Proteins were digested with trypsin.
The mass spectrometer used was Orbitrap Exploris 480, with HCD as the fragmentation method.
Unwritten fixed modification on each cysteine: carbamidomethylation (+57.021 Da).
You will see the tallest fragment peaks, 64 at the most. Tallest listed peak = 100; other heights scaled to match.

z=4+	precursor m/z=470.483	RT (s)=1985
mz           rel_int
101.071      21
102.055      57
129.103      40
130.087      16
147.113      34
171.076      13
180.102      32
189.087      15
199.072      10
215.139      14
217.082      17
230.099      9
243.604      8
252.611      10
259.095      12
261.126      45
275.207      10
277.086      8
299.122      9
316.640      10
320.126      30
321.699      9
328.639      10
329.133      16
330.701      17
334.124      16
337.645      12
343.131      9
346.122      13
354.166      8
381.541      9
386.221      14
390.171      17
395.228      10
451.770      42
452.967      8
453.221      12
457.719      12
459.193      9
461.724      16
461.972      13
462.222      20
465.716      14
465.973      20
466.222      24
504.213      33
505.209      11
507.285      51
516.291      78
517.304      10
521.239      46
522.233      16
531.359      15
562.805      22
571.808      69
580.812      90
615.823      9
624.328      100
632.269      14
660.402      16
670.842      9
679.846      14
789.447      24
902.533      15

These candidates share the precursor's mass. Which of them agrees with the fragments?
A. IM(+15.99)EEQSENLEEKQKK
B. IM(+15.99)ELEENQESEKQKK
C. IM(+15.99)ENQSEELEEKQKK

C fits best. Ion types: b and y; matched: 11 for A, 7 for B and 16 for C.

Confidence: 99%
Fragment assignments:
  101.071 Q immonium
  102.055 E immonium
  129.103 y1-H2O
  130.087 y1-NH3
  147.113 y1
  189.087 internal-SE-CO
  199.072 internal-SE-H2O
  217.082 internal-SE
  261.126 b2
  275.207 y2
  277.086 internal-M(+15.99)E
  321.699 y5-H2O²⁺
  330.701 y5²⁺
  346.122 internal-SEE
  386.221 y6-H2O²⁺
  390.171 b3
  395.228 y6²⁺
  451.770 y7²⁺
  466.222 precursor-NH3⁴⁺
  504.213 b4
  507.285 y8-H2O²⁺
  516.291 y8²⁺
  531.359 y4
  571.808 y9-H2O²⁺
  580.812 y9²⁺
  615.823 y10-NH3²⁺
  624.328 y10²⁺
  632.269 b5
  660.402 y5
  679.846 y11-NH3²⁺
  789.447 y6
  902.533 y7